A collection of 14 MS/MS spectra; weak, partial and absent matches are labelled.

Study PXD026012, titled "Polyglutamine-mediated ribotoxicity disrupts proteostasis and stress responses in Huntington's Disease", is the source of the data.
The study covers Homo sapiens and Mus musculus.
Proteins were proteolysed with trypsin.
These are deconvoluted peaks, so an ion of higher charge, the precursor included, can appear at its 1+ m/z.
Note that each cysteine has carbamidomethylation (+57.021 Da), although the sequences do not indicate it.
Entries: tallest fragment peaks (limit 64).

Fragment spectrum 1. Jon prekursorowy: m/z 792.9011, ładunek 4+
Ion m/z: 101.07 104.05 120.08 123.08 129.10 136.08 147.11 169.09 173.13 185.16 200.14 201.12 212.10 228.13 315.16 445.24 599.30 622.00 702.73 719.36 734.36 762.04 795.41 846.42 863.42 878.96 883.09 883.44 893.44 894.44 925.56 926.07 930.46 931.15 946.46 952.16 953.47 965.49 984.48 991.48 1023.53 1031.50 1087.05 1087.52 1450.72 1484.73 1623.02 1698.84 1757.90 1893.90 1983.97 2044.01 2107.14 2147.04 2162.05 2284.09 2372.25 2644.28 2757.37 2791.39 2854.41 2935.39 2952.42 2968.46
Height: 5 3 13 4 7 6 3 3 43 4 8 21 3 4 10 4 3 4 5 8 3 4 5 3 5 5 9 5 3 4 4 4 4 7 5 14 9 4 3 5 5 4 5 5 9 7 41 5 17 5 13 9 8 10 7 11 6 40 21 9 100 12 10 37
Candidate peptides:
1) SINPLGGFVHYGEVTNDFIM[+15.9949]LKGCVVGTK: 90%
Calculated mass: 3167.5784 Da; Order not fixed by the main ion series: S1-I2, G6-V9, G12-V14, T15-T28
Annotation: Imm-M (104.05); Imm-F (120.08); y1-H2O (129.10); Imm-Y (136.08); y1 (147.11); a2 (173.13); int(IN-CO) (200.14); b2 (201.12); int(NP) (212.10); int(IN) (228.13); b3 (315.16); y20^3 (762.04); y27^2 (1484.73); y15 (1698.84); y18 (1983.97); y19 (2147.04); y20 (2284.09); y24 (2644.28); y25 (2757.37); y26 (2854.41); y27 (2968.46)

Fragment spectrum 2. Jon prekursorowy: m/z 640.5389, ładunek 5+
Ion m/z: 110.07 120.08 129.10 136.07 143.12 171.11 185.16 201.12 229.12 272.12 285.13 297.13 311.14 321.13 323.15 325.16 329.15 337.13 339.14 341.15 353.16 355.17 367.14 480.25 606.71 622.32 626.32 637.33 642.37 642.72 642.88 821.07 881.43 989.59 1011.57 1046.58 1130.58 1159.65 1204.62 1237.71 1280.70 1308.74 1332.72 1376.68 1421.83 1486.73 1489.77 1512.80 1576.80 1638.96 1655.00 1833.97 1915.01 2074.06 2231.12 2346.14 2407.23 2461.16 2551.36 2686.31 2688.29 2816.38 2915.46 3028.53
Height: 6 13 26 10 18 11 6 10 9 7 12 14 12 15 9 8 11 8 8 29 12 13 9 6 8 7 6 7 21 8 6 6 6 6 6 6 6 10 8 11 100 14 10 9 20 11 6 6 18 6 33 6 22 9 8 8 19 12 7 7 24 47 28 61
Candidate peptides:
1) AVIVKNIDDGTSDRPYSHALVAGIDRYPR: 90%
Calculated mass: 3197.6582 Da; Order not fixed by the main ion series: N6-I7, G10-A19, V21-R29
Annotation: Imm-H (110.07); Imm-Y (136.07); a2 (143.12); b2 (171.11); y28^5 (626.32); y22^3 (821.07); y9 (1046.58); y10 (1159.65); y20 (2231.12); y21 (2346.14); y22 (2461.16); y24 (2688.29); y25 (2816.38); y26 (2915.46); y27 (3028.53)

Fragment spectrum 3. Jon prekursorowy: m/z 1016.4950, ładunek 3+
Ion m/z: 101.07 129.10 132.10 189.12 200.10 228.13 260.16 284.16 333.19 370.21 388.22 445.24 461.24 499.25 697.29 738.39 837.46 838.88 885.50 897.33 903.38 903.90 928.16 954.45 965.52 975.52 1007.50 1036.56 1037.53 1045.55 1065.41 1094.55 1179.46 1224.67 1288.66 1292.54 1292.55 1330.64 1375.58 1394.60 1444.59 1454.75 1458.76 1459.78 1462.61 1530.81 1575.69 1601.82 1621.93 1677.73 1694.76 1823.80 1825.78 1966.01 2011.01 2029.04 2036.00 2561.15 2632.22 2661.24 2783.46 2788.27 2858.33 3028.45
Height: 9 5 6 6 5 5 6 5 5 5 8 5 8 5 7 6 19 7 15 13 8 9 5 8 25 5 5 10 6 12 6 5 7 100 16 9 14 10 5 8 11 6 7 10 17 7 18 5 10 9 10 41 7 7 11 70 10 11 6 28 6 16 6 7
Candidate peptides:
1) SGRFCCEPAGGLTSLTEPPKGPGFGVQAGL: 90%
Calculated mass: 3046.4641 Da; Order not fixed by the main ion series: S1-E7, P8-A9, S14-L15, P18-G25
Annotation: Imm-Q (101.07); y1 (132.10); y2 (189.12); int(QA) (200.10); int(VQ) (228.13); y3 (260.16); y4-H2O (370.21); y4 (388.22); b13^2 (697.29); b16-H2O^2 (838.88); b7 (897.33); b17-H2O^2 (903.38); b17-NH3^2 (903.90); b9 (1065.41); b11 (1179.46); y13 (1224.67); b12 (1292.55); b26^2 (1330.64); b13-H2O (1375.58); y15 (1454.75); b14-H2O (1462.61); b15-H2O (1575.69); b16-NH3 (1677.73); b16 (1694.76); b17 (1823.80); y21-NH3 (1966.01); b25 (2561.15); b27 (2788.27)

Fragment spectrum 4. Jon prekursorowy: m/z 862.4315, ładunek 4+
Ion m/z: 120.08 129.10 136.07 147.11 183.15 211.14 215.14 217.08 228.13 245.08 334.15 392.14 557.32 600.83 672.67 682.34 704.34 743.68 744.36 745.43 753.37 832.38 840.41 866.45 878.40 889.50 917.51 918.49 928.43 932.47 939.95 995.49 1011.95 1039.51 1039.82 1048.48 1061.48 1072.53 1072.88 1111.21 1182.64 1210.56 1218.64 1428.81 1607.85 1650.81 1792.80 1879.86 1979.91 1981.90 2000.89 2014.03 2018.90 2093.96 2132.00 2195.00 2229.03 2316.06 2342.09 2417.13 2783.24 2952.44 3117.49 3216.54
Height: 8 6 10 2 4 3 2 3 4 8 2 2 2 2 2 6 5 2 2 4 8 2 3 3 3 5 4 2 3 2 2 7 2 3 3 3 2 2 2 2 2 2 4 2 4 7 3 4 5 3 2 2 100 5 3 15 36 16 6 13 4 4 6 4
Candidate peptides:
1) ALKVLDNYLTSPLPEEVDETSAEDEGISQRK: 90%
Calculated mass: 3445.7100 Da; Order not fixed by the main ion series: A1-Y8, P14-E15, V17-E23, D24-R30
Annotation: y1-H2O (129.10); Imm-Y (136.07); y1 (147.11); int(PL-CO) (183.15); int(PL) (211.14); int(LT) (215.14); int(DE-CO) (217.08); int(DE) (245.08); b10-H2O^2 (557.32); b11-H2O^2 (600.83); y20^3 (743.68); y15^2 (832.38); b8 (917.51); y8 (932.47); b13 (1428.81); b30^2 (1650.81); y16 (1792.80); y18-H2O (2000.89); y18 (2018.90); y19 (2132.00); y20 (2229.03); y21 (2316.06); y22 (2417.13); y28-NH3 (3117.49)

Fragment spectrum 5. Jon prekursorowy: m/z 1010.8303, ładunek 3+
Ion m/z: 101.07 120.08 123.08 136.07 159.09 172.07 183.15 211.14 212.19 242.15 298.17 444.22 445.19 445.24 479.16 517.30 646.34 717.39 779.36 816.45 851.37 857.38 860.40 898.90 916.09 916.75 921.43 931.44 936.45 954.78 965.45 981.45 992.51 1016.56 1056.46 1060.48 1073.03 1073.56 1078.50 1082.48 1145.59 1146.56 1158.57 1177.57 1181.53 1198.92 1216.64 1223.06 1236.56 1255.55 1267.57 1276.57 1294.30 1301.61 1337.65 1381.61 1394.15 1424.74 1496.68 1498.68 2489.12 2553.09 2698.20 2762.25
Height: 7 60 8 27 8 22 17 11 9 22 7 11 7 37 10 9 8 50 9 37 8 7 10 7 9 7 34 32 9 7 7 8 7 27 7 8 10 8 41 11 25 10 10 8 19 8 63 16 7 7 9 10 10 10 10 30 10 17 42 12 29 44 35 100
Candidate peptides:
1) EYGM[+15.9949]IYLGKDTNGENIAESLVAEGLATR: 90%
Calculated mass: 3029.4652 Da; Order not fixed by the main ion series: E1-L7, G8-N15, S19-L20, G24-R28
Annotation: Imm-Y (136.07); int(GLA) (242.15); b4-H2O (479.16); y5 (517.30); y6 (646.34); y7 (717.39); y8 (816.45); b15^2 (851.37); b16-H2O^2 (898.90); y10 (1016.56); y21^2 (1073.03); y11 (1145.59); y12 (1216.64)

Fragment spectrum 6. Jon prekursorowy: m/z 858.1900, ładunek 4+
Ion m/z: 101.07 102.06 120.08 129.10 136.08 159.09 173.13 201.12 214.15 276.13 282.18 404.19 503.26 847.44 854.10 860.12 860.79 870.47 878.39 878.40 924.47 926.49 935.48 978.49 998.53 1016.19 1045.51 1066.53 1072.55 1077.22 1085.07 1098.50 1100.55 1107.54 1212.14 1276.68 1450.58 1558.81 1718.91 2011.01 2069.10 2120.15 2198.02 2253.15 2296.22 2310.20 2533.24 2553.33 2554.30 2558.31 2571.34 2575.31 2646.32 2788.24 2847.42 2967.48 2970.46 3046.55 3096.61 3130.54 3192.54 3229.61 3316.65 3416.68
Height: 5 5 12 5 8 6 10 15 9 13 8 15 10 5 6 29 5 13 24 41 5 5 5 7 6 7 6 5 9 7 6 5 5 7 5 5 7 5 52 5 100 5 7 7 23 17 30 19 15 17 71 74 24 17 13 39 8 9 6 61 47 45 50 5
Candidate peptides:
1) ISVYYNEATGGKYVPRAILVDLEPGTM[+15.9949]DSVR: 90%
Calculated mass: 3428.7286 Da; Order not fixed by the main ion series: Y5-G10, G11-A17, I18-D21, P24-R31
Annotation: Imm-E (102.06); Imm-Y (136.08); a2 (173.13); b2 (201.12); b3-H2O (282.18); y8 (878.40); b17^2 (935.48); y29^3 (1077.22); b10 (1098.50); b22^2 (1212.14); b23^2 (1276.68); b21 (2310.20); y27 (2967.48); y28 (3130.54); y29 (3229.61); y30 (3316.65)

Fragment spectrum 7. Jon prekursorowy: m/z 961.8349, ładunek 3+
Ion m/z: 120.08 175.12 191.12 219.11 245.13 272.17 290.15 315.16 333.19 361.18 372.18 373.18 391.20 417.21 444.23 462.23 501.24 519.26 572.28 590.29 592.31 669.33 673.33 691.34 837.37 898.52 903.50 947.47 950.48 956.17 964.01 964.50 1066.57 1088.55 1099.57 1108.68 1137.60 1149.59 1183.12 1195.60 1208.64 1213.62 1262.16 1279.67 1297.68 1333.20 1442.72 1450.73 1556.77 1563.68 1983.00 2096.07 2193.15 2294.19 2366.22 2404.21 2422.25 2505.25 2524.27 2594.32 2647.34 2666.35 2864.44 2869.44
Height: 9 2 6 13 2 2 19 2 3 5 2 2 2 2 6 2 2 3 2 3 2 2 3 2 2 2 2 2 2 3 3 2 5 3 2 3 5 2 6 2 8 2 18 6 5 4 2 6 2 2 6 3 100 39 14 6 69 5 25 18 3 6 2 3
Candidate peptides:
1) FAAATGATPIAGRFTPGTFTNQIQAAFR: 90%
Calculated mass: 2882.4828 Da; Order not fixed by the main ion series: F1-A2, A11-T15, P16-T18, F19-I23, Q24-F27
Annotation: Imm-F (120.08); y1 (175.12); a2 (191.12); b2 (219.11); b3 (290.15); int(AAAT) (315.16); a4 (333.19); b4 (361.18); b5-H2O (444.23); b5 (462.23); b6-H2O (501.24); b6 (519.26); b7-H2O (572.28); b7 (590.29); y5 (592.31); b8-H2O (673.33); b8 (691.34); y17-H2O^2 (947.47); precursor-NH3^3 (956.17); y20-NH3^2 (1088.55); b23-H2O^2 (1137.60); y22^2 (1183.12); y10 (1195.60); y24^2 (1262.16); y25^2 (1297.68); y26^2 (1333.20); y13 (1450.73); y18 (1983.00); y19 (2096.07); y20 (2193.15); y21 (2294.19); y23-H2O (2404.21); y23 (2422.25); y24-H2O (2505.25); y25 (2594.32); y26-H2O (2647.34)

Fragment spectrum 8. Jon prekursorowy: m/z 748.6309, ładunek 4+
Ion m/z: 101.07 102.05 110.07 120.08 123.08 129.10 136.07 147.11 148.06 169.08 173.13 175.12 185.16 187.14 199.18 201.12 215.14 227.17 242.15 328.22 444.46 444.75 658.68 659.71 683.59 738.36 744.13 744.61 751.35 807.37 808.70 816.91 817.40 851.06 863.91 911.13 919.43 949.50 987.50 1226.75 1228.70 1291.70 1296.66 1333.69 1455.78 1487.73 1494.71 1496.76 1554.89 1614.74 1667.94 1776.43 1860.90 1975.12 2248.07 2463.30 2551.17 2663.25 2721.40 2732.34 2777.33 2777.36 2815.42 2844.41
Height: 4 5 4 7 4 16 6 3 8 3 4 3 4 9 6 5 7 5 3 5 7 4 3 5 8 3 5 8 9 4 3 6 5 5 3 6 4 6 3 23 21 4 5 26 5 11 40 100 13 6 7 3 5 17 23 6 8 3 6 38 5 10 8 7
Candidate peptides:
1) TLLIKTVETRDGQVINETSQHHDDLE: 90%
Calculated mass: 2990.4945 Da; Order not fixed by the main ion series: T1-L2, K5-Q13, N16-D24
Annotation: Imm-Q (101.07); Imm-E (102.05); Imm-H (110.07); y1 (148.06); a2 (187.14); b2 (215.14); b3 (328.22); precursor-H2O^4 (744.13); y22^3 (851.06); b24^3 (911.13); b13 (1455.78); b14 (1554.89); b15 (1667.94); y22 (2551.17); y24 (2777.36); b25 (2844.41)

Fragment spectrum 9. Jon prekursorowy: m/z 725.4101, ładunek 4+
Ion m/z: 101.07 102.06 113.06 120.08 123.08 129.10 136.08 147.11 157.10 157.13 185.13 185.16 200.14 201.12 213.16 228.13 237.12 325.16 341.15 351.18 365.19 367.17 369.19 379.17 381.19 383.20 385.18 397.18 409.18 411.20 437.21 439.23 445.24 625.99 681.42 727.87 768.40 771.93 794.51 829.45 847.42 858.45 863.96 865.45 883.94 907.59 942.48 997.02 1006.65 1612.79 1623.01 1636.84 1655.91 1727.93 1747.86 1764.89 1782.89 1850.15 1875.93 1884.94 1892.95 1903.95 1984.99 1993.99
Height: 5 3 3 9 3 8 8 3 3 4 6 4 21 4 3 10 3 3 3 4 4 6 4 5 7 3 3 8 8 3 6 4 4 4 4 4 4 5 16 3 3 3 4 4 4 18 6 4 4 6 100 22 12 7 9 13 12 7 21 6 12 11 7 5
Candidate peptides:
1) LGPKVSVLIVQQTDTSDPEKVVSAFLK: 90%
Calculated mass: 2897.6114 Da; Order not fixed by the main ion series: L1-V7, D14-L26
Annotation: Imm-Q (101.07); Imm-E (102.06); Imm-F (120.08); y1-H2O (129.10); y1 (147.11); b7 (681.42); y14^2 (768.40); b8 (794.51); b9 (907.59); b10 (1006.65); y15 (1636.84); y16-NH3 (1747.86); y16 (1764.89); y17-NH3 (1875.93); y17 (1892.95)

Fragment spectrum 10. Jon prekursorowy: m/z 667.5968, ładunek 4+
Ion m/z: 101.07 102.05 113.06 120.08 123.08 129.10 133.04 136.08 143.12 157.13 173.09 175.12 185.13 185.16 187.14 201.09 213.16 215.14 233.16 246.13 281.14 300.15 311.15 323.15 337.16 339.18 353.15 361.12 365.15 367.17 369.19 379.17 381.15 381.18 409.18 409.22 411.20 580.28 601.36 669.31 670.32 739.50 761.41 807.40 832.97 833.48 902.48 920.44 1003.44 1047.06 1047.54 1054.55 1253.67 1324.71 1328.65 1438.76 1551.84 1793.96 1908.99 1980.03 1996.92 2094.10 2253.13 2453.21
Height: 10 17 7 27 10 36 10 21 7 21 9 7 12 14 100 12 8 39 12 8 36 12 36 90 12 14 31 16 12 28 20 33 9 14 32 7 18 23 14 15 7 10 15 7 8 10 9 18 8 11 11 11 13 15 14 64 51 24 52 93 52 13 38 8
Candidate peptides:
1) TIAECLADELINAAKGSSNSYAIKK: 99%
Calculated mass: 2666.3585 Da; Order not fixed by the main ion series: T1-I2, A3-E4, A14-K15, G16-K25
Annotation: Imm-E (102.05); y1-H2O (129.10); Imm-C(cam) (133.04); Imm-Y (136.08); int(IA-CO) (157.13); int(AE-CO) (173.09); int(IA) (185.13); a2 (187.14); int(AE) (201.09); b2 (215.14); int(LAD) (300.15); int(AEC) (361.12); b6-H2O (670.32); b15^2 (807.40); y16^2 (832.97); b9 (1003.44); y20^2 (1047.06); y10 (1054.55); y12 (1253.67); y13 (1324.71); y14 (1438.76); y15 (1551.84); y17 (1793.96); y18 (1908.99); y19 (1980.03); y21 (2253.13); y23 (2453.21)

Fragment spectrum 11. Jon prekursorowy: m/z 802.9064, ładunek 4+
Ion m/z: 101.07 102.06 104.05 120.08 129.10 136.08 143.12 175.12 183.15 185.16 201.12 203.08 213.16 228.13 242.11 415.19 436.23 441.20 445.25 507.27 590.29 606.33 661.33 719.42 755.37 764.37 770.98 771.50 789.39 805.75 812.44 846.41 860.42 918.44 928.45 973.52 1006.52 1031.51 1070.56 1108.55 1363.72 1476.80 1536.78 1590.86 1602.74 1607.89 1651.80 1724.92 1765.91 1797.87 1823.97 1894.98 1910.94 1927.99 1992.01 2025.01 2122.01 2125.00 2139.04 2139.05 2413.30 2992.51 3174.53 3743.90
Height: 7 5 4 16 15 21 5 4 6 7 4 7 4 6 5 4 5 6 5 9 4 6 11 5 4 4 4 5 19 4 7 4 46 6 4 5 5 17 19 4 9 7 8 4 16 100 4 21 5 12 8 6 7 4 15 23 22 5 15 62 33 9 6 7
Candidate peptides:
1) [+42.0106]-AQQAADKYLYVDKNFINNPLAQADWAAK: 99%
Calculated mass: 3207.5989 Da; Order not fixed by the main ion series: A1-Q2, Q3-A4, A5-K7, Y10-K13, N14-F15, D24-K28
Annotation: Imm-Q (101.07); Imm-F (120.08); y1-H2O (129.10); Imm-Y (136.08); y2-NH3 (201.12); int(IN) (228.13); b2 (242.11); b4 (441.20); y5 (590.29); y6 (661.33); b7 (755.37); y7 (789.39); y8 (860.42); b8 (918.44); y9 (973.52); b9 (1031.51); y10 (1070.56); b13 (1536.78); b15 (1797.87); b16 (1910.94); b17 (2025.01); b18-NH3 (2122.01); b18 (2139.05)

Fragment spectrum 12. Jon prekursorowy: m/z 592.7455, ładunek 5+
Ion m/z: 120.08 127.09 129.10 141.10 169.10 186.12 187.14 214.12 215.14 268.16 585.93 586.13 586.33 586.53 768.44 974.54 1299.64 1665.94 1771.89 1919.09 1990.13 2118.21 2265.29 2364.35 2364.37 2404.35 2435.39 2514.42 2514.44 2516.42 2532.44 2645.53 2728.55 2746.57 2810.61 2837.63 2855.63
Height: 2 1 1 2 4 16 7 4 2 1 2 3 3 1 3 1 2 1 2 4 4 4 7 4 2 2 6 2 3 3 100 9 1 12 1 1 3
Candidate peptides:
1) NVTLPAVFKAPIRPDIVNFVHTNLRK: 90%
Calculated mass: 2958.6920 Da; Order not fixed by the main ion series: N1-V2, P11-V20, H21-K26
Annotation: Imm-F (120.08); y1-H2O (129.10); int(PA-CO) (141.10); int(PA) (169.10); a2 (186.12); int(TL-CO) (187.14); b2 (214.12); int(TL) (215.14); int(PAV) (268.16); y6 (768.44); y16 (1919.09); y17 (1990.13); y18 (2118.21); y19 (2265.29); y20 (2364.37); y21 (2435.39); y22-H2O (2514.44); y22 (2532.44); y23 (2645.53); y24-H2O (2728.55); y24 (2746.57)

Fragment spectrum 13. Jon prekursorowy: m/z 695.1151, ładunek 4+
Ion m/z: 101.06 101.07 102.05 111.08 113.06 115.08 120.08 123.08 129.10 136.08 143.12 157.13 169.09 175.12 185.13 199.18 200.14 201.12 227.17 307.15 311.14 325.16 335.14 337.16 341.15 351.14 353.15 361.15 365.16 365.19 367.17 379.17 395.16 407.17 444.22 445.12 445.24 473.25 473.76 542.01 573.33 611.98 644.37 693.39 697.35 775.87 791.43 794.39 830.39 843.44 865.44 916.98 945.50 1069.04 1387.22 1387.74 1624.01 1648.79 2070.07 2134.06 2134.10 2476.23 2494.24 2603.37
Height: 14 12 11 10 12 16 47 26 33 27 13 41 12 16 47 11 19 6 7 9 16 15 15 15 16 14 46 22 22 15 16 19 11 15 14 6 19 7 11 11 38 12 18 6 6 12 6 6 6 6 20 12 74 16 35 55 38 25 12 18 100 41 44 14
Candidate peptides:
1) LAVNM[+15.9949]VPFPRLHFFM[+15.9949]PGFAPLTSR: 90%
Calculated mass: 2776.4346 Da; Order not fixed by the main ion series: L1-A2, N4-V6, P7-F14, P16-G17, P20-S23
Annotation: Imm-F (120.08); a2 (157.13); y1 (175.12); b2 (185.13); int(VNM[+15.9949]) (361.15); y9^2 (473.25); y5 (573.33); y6 (644.37); y7 (791.43); b14^2 (843.44); b15^2 (916.98); y9 (945.50); b18-CH4SO (2070.07); b18 (2134.06); y18 (2134.10); y21-H2O (2476.23); y21 (2494.24); b23 (2603.37)

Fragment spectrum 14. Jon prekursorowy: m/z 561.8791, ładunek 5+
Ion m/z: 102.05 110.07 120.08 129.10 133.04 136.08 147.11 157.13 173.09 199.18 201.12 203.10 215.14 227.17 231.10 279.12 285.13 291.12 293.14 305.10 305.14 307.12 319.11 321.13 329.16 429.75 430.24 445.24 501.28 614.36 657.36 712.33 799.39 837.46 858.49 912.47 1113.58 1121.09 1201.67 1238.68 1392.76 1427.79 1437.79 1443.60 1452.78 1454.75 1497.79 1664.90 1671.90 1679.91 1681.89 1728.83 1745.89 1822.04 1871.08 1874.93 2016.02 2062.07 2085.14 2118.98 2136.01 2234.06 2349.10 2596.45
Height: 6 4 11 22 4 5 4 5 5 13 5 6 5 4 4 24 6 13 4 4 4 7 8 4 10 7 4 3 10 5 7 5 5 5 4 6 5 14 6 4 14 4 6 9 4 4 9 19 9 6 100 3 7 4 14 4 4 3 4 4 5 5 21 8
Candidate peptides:
1) LITEDVQGKNCLTNFHGMDLTRDK: 60%
2) another sequence or form: 40%
Annotation: Imm-E (102.05); Imm-H (110.07); Imm-F (120.08); y1-H2O (129.10); Imm-C(cam) (133.04); y1 (147.11); a2 (199.18); b2 (227.17); y4-H2O (501.28); y5-H2O (614.36); y18^3 (712.33); y19 (2234.06); y20 (2349.10)